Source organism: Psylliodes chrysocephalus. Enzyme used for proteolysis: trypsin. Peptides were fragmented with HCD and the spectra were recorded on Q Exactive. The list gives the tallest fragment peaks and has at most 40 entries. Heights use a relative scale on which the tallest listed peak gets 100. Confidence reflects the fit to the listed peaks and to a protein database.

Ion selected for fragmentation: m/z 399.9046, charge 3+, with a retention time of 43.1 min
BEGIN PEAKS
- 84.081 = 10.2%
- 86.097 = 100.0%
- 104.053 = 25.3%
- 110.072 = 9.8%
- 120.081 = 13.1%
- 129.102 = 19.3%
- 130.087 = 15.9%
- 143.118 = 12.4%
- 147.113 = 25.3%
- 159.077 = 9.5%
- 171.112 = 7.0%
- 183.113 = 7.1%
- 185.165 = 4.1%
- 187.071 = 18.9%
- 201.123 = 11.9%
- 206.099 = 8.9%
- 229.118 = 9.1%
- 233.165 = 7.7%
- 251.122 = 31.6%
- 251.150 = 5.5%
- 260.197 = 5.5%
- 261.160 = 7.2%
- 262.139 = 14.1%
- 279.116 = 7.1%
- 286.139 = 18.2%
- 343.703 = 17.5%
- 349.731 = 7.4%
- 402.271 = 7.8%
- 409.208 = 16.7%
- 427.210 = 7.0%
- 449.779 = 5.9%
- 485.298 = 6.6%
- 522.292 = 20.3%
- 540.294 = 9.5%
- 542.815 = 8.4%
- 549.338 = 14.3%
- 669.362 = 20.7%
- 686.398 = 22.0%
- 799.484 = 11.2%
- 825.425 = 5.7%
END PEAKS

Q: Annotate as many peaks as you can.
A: 84.08 is imm. K-NH3, 86.10 is imm. L/I, 110.07 is imm. H, 120.08 is imm. F, 129.10 is y1-H2O, 130.09 is y1-NH3, 143.12 is internal AV-CO, 147.11 is y1, 159.08 is internal DA-CO, 171.11 is internal AV, 187.07 is internal DA, 201.12 is a2, 229.12 is b2, 251.15 is internal IH, 260.20 is y2, 286.14 is internal DAV, 343.70 is y6++, 402.27 is y4, 427.21 is internal HFAA, 449.78 is y8++, 485.30 is y9++, 542.82 is y10++, 549.34 is y5, 686.40 is y6, 799.48 is y7

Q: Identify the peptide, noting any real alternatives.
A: IDAVIHFAALK
Est. probability: 0.99

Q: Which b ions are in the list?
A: b2.